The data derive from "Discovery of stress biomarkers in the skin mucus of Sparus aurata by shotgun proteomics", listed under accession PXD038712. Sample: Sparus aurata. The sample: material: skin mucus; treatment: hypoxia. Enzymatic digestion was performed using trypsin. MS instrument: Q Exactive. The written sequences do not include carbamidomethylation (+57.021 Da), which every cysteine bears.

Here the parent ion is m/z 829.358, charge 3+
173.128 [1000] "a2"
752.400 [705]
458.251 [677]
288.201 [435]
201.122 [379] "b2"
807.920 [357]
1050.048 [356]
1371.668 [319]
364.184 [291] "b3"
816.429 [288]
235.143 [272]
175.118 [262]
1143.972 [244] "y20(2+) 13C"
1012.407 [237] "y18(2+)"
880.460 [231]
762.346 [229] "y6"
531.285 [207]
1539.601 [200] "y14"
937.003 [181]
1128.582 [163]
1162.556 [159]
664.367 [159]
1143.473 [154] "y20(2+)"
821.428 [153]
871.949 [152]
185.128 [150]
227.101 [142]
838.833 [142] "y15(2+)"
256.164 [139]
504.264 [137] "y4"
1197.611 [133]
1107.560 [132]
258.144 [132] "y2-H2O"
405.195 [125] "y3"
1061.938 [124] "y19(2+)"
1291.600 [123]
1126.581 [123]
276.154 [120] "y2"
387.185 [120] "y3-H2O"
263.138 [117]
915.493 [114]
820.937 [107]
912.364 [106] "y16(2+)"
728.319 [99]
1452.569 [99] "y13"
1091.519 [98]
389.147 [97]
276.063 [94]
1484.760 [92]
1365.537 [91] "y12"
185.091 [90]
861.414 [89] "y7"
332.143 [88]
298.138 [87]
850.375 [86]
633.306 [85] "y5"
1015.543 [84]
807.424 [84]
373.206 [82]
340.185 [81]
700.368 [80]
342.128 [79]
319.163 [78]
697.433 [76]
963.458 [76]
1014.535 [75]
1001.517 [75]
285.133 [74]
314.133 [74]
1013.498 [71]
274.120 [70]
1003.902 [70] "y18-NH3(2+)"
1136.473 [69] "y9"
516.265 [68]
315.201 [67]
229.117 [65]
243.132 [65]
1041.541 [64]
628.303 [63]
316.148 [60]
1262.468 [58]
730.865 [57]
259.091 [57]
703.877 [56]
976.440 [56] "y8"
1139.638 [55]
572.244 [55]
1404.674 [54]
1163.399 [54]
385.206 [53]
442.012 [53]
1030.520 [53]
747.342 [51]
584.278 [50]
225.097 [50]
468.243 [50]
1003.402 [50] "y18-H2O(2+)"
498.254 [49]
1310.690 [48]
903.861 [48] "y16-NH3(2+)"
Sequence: SLYVAEFHSSGGDCDVEEVEEK, probability 99%
PTMs: only the fixed ones | Molecular formula: C105H156N26O42S | Theoretical neutral mass: 2485.0591 Da | Intensity explained: 31% | Protein: RNA helicase (LOC115578451, A0A671Z2Y9) | Residues: 466-487 | Neutral mass: 2485.052 Da | Residues the ladder does not order: S1-L2, A5-E6, G11-D13, E21-K22
Probably co-isolated: TTELAIDIRDNELR (2+), giving 175.118 -> y1; 288.201 -> y2; 332.143 -> b3; 516.265 -> b5; 531.285 -> y4; 915.493 -> y7; 1030.520 -> y8; 1128.582 -> b10; 1371.668 -> b12